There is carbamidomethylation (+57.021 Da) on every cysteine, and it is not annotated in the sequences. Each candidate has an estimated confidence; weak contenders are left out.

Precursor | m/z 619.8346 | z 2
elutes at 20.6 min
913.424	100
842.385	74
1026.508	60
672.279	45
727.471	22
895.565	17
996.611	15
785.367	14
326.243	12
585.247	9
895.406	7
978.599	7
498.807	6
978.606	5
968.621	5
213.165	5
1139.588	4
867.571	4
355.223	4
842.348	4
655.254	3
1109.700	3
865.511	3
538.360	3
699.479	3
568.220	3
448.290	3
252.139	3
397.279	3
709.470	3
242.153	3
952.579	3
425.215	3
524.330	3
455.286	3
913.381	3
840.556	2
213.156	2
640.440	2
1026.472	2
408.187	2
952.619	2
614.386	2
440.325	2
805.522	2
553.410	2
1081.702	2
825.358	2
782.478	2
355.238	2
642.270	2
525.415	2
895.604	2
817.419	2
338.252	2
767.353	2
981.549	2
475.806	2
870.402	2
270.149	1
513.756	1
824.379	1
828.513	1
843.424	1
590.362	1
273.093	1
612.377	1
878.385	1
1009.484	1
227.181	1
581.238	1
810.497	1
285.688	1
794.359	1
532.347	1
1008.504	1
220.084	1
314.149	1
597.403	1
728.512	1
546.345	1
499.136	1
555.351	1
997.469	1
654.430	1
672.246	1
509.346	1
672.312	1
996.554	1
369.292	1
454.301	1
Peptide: VIIAGISCYSR
Match confidence: 99%
Runners-up: none
Chemical formula: C54H91N15O16S
Intensity explained: 64%
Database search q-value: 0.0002
Measured neutral mass: 1237.655 Da
Order not fixed by the main ion series: Y9-R11
Ions assigned:
| m/z | ion |
|---|---|
| 425.215 | y3 |
| 585.247 | y4 |
| 672.279 | y5 |
| 785.367 | y6 |
| 842.385 | y7 |
| 913.424 | y8 |
| 1026.508 | y9 |
| 513.756 | y9++ |
| 1139.588 | y10 |
| 326.243 | b3 |
| 397.279 | b4 |
| 454.301 | b5 |
| 654.430 | b7 |
| 408.187 | y3-NH3 |
| 568.220 | y4-NH3 |
| 655.254 | y5-NH3 |
| 767.353 | y6-H2O |
| 824.379 | y7-H2O |
| 825.358 | y7-NH3 |
| 895.406 | y8-H2O |
| 1008.504 | y9-H2O |
| 1009.484 | y9-NH3 |
| 355.238 | internal IIAG |

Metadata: The protease here was trypsin. What were the spectra measured on? timsTOF Pro.